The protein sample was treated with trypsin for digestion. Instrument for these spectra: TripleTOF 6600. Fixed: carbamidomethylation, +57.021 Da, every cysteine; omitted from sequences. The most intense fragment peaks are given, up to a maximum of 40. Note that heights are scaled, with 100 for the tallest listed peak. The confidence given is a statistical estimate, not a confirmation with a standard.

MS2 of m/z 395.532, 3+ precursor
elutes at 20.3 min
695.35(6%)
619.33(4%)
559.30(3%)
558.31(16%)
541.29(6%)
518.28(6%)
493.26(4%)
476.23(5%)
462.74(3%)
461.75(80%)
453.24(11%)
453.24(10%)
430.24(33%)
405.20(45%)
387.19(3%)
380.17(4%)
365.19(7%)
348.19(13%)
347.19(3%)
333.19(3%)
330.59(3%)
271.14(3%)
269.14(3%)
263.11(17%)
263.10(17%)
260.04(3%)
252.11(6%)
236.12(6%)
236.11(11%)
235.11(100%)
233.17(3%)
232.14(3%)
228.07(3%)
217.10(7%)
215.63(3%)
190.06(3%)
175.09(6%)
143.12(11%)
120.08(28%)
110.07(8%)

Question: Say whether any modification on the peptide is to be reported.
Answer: None to report.

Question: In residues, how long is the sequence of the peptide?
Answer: Number of residues: 10.

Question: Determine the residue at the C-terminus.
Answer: Arginine (R)

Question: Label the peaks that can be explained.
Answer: 232.14 is y2+ +GR; 333.19 is y3+ +T; 430.24 is y4+ +P; 215.63 is y4++; 558.31 is y5+ +Q; 695.35 is y6+ +H; 348.19 is y6++; 405.20 is y7++ +N; 461.75 is y8++ +I; 263.10 is b2+ +DF; 541.29 is y5-NH3+; 271.14 is y5-NH3++; 453.24 is y8-NH3++; 235.11 is a2+; 252.11 is int. NH; 365.19 is int. INH; 380.17 is int. NHQ; 493.26 is int. INHQ; 110.07 is imm(H); 120.08 is imm(F); 236.11 is a2+ M+1; 559.30 is y5+ M+1

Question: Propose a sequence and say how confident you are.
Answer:
- DFINHQPTGR: 99%